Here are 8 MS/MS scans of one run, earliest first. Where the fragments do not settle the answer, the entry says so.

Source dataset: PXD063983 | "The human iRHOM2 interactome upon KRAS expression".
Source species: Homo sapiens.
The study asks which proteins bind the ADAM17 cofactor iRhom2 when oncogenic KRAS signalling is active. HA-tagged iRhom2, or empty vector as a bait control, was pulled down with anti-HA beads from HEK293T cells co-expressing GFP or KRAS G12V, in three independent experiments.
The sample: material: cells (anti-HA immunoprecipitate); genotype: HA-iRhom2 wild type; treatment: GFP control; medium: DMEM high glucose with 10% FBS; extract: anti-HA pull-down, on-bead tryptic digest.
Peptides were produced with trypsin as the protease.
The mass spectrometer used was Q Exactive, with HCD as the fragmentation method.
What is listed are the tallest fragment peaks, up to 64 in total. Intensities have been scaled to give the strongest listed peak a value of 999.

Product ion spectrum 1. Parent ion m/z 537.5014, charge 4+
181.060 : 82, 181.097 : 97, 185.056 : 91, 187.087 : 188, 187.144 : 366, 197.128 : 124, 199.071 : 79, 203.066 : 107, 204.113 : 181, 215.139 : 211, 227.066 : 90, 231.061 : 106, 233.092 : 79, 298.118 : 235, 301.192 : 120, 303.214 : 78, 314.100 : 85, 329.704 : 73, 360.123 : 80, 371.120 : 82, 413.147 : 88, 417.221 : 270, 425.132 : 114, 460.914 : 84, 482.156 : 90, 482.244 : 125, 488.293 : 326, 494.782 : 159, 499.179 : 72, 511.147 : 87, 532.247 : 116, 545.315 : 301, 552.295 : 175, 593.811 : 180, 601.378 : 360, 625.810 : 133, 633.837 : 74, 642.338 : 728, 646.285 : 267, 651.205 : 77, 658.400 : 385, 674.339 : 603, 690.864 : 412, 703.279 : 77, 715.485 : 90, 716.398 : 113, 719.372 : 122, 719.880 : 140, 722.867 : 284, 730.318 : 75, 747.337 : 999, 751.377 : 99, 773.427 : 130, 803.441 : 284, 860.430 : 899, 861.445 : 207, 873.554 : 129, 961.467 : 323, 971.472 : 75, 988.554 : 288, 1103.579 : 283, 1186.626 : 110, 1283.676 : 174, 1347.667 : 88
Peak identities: 303.21 -> y2 +KR, 488.29 -> y4 +GQ, 601.38 -> y5 +L, 301.19 -> y5²⁺, 716.40 -> y6 +D, 803.44 -> y7 +S, 988.55 -> y8 +K(cam), 494.78 -> y8²⁺, 1103.58 -> y9 +D, 552.30 -> y9²⁺, 625.81 -> y10²⁺ +M(ox), 1347.67 -> y11 +P, 674.34 -> y11²⁺, 722.87 -> y12²⁺ +P, 482.24 -> y12³⁺, 751.38 -> y13²⁺ +G, 703.28 -> b6, 1186.63 -> y10-CH4SO, 593.81 -> y10-CH4SO²⁺, 1283.68 -> y11-CH4SO, 642.34 -> y11-CH4SO²⁺, 690.86 -> y12-CH4SO²⁺, 719.37 -> y13-CH4SO²⁺, 298.12 -> b2-NH3, 413.15 -> b3-NH3, 360.12 -> PM(ox)D internal, 719.88 -> y13-CH4SO²⁺ M+1
Ranked matches:
1. WQDDTGPPM(ox)DK(cam)SDLGQKR: 0.60
2. WQDDTGPPM(ox)DKSDLGQK(cam)R: 0.10
These differ only in where the modification sits.

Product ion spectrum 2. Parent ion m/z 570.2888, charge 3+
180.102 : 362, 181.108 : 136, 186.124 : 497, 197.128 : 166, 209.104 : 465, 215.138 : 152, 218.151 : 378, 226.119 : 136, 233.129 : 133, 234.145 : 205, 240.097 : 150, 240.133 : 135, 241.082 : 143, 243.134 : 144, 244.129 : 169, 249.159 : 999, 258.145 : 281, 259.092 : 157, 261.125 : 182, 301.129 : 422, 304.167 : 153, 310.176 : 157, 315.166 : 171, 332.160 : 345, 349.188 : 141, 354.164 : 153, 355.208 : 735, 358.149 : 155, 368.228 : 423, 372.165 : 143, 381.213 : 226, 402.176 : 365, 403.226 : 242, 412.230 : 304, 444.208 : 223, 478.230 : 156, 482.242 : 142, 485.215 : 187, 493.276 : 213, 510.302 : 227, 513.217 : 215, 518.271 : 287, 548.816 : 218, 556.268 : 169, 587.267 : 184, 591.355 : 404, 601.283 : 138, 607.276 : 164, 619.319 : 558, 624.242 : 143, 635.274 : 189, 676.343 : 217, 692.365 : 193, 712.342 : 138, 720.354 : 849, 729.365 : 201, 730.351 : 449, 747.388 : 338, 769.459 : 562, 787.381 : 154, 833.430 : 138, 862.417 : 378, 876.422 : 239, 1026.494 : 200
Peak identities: 218.15 -> y2 +AK, 355.21 -> y3 +H, 518.27 -> y4 +Y, 619.32 -> y5 +T, 747.39 -> y6 +Q, 876.42 -> y7 +E, 720.35 -> b5, 833.43 -> b6 +L, 729.37 -> y6-H2O, 730.35 -> y6-NH3, 249.16 -> a2, 692.37 -> a5, 372.17 -> YHA internal, 402.18 -> TYH internal, 444.21 -> K(cam)EE internal, 478.23 -> YK(cam)E internal
Ranked matches:
1. LYK(cam)EELEQTYHAK: 0.40
2. (cam)-LYKEELEQTYHAK: 0.15
3. LYKE(cam)ELEQTYHAK: 0.05
4. LYKEE(cam)LEQTYHAK: 0.05
These differ only in where the modification sits.

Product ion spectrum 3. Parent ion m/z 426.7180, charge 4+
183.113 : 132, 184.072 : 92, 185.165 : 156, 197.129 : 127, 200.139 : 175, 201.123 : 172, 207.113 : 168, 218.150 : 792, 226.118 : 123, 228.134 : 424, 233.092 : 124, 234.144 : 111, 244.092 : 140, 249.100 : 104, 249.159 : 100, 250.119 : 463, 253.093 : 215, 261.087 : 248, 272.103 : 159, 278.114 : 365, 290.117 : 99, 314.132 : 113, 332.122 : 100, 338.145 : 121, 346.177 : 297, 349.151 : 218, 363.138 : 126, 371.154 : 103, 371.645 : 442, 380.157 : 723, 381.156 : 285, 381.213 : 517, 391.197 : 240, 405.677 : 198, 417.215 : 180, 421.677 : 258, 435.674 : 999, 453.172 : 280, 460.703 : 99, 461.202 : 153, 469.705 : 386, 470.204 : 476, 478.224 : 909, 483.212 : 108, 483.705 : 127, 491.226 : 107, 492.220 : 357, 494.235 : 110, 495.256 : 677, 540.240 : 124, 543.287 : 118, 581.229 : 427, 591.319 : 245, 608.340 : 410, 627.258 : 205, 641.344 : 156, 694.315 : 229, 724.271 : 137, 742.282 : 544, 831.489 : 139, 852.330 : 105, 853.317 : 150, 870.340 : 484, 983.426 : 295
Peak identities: none made
Ranked matches: no confident match

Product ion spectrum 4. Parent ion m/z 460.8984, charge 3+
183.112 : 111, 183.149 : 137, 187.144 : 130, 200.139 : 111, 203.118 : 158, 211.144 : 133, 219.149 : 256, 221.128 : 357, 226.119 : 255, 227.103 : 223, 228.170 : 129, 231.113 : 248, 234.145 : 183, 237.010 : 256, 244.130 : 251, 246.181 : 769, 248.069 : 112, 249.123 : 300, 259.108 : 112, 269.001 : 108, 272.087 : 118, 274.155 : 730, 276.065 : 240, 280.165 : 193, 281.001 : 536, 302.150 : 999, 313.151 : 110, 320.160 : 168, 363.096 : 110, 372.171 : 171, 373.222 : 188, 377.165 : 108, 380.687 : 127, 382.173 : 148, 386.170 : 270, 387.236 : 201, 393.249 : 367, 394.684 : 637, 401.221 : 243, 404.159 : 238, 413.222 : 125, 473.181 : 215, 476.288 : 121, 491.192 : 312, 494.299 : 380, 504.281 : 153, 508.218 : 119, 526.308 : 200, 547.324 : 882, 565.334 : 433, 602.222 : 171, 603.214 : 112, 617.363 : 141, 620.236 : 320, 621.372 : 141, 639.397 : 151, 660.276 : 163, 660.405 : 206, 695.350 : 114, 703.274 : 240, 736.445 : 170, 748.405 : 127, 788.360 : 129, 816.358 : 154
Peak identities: 246.18 -> y2 +VK, 393.25 -> y3 +F, 494.30 -> y4 +T, 565.33 -> y5 +A, 244.13 -> b2 +KD, 404.16 -> b3 +C(cam), 491.19 -> b4 +S, 620.24 -> b5 +E, 703.27 -> b6 +T(-h2o), 816.36 -> b7 +L, 228.17 -> y2-H2O, 476.29 -> y4-H2O, 547.32 -> y5-H2O, 660.41 -> y6-H2O, 226.12 -> b2-H2O, 227.10 -> b2-NH3, 473.18 -> b4-H2O, 602.22 -> b5-H2O, 603.21 -> b5-NH3, 788.36 -> a7, 302.15 -> ATF-H2O internal, 320.16 -> ATF internal, 363.10 -> DC(cam)S internal
Ranked matches:
1. KDC(cam)SET(-h2o)LATFVK: 0.75

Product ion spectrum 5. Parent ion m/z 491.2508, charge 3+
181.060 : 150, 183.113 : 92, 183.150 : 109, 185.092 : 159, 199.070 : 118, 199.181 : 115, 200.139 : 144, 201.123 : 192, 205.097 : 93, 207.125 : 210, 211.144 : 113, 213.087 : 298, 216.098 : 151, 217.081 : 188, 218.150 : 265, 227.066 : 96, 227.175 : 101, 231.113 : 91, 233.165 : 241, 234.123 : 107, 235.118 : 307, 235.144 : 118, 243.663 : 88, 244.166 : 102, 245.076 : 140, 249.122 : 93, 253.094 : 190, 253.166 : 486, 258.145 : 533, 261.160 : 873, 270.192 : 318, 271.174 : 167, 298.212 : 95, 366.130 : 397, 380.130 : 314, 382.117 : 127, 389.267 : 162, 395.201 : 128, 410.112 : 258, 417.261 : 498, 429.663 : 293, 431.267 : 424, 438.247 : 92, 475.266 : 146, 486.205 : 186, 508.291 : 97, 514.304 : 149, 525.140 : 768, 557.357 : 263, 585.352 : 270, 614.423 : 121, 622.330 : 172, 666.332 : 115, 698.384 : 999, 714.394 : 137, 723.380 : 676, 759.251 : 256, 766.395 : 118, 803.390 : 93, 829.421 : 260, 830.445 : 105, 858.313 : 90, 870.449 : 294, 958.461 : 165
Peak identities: 218.15 -> y2 +AK, 614.42 -> y6, 410.11 -> b3 +C(pyrocam)EH, 525.14 -> b4 +D, 759.25 -> b6 +PH, 380.13 -> b6²⁺, 858.31 -> b7 +V, 429.66 -> b7²⁺, 486.21 -> b8²⁺ +L, 200.14 -> y2-H2O, 201.12 -> y2-NH3, 382.12 -> a3, 298.21 -> LLA internal
Ranked matches:
1. C(pyrocam)EHDPHVLLAVAK: 0.55

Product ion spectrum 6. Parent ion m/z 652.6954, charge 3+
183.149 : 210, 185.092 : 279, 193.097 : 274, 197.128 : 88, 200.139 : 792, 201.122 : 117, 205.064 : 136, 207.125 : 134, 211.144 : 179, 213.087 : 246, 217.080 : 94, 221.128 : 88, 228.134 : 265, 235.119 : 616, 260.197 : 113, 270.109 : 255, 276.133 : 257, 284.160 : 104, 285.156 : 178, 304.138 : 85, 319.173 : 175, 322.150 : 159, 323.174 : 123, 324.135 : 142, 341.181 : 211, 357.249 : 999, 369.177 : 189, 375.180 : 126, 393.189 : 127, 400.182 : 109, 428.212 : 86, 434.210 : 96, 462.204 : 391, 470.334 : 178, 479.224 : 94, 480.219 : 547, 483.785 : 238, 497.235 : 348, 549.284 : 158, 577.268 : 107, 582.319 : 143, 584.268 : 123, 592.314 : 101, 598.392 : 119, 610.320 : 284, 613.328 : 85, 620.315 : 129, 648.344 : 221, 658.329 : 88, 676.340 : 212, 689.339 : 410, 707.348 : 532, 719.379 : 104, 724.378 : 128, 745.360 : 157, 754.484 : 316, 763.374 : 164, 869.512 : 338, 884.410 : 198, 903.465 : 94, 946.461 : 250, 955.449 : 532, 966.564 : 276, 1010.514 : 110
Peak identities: 260.20 -> y2 +LK, 357.25 -> y3 +P, 470.33 -> y4 +I, 598.39 -> y5 +Q, 754.48 -> y7 +GV, 869.51 -> y8 +D, 966.56 -> y9 +P, 483.79 -> y9²⁺, 228.13 -> b2 +(cam)-GI, 549.28 -> b5 +PHS, 620.32 -> b6 +A, 707.35 -> b7 +S, 903.47 -> b9 +PV, 689.34 -> b7-H2O, 200.14 -> a2, 270.11 -> PDG internal, 284.16 -> SPV internal, 285.16 -> GVQ internal, 304.14 -> PHS-H2O internal, 322.15 -> PHS internal, 369.18 -> PDGV internal, 393.19 -> PHSA internal, 400.18 -> DGVQ internal, 480.22 -> PHSAS internal, 497.24 -> PDGVQ internal, 610.32 -> PDGVQI internal
Ranked matches:
1. (cam)-GIPHSASPVSPDGVQIPLK: 0.70

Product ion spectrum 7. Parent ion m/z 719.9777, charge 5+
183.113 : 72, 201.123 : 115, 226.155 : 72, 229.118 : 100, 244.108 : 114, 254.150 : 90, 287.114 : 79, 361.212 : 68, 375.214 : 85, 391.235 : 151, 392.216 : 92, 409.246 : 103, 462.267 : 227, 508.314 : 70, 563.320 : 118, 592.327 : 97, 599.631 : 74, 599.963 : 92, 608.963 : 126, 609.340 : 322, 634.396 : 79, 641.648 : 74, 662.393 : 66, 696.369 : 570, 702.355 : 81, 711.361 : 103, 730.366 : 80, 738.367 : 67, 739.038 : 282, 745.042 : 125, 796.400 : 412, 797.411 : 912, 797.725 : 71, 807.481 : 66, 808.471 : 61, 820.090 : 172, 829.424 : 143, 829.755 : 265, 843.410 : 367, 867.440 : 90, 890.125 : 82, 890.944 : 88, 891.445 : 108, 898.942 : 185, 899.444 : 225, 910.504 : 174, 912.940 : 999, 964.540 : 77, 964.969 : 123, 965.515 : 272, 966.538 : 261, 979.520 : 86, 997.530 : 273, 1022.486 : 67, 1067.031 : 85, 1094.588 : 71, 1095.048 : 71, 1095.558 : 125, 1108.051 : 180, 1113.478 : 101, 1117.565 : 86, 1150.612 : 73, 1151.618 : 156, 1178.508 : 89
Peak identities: 462.27 -> y4, 609.34 -> y5 +F, 696.37 -> y6 +S, 797.41 -> y7 +T, 910.50 -> y8 +L, 997.53 -> y9 +S, 375.21 -> b3 +AFR, 738.37 -> b6 +HPE, 1113.48 -> b9 +EMD, 796.40 -> b21³⁺, 979.52 -> y9-H2O, 409.25 -> PPLT internal
Ranked matches:
1. AFRHPEEMDRPHAPHPPLTP(ox)GVLSLTSFTSVR: 0.25
2. AFRHPEEM(ox)DRPHAPHPPLTPGVLSLTSFTSVR: 0.10
These differ only in where the modification sits.

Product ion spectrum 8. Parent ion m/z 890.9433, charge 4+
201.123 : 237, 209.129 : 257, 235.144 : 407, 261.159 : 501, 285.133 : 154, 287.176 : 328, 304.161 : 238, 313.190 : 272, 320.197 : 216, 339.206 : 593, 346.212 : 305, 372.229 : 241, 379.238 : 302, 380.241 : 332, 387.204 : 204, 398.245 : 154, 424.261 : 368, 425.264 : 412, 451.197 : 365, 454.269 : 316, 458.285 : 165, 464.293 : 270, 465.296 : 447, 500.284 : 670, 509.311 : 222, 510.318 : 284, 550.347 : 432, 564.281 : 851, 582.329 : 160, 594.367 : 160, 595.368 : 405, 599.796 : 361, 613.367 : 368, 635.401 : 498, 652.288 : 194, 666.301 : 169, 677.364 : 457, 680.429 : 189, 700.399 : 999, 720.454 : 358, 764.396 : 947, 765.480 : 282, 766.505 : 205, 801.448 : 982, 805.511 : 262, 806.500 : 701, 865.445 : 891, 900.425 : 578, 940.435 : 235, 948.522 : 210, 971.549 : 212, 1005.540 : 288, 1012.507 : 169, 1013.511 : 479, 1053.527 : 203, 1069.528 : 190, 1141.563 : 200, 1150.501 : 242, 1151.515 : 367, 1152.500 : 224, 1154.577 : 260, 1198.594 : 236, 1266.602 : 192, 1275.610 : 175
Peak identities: 304.16 -> y2 +ER, 451.20 -> y3 +M(ox), 564.28 -> y4 +L, 677.36 -> y5 +L, 764.40 -> y6 +S, 865.45 -> y7 +T, 1012.51 -> y8 +F, 1069.53 -> y9 +G, 454.27 -> b4, 582.33 -> b5 +Q, 900.43 -> b8 +C(cam)TG, 1013.51 -> b9 +L, 1141.56 -> b10 +Q, 1198.59 -> b11 +G, 599.80 -> b11²⁺, 500.28 -> y4-CH4SO, 613.37 -> y5-CH4SO, 700.40 -> y6-CH4SO, 801.45 -> y7-CH4SO, 1005.54 -> y9-CH4SO, 1266.60 -> b25-NH3²⁺
Ranked matches:
1. (+26)-KLADQC(cam)TGLQGFLVFHSFGGGTGSGFTSLLM(ox)ER: 0.40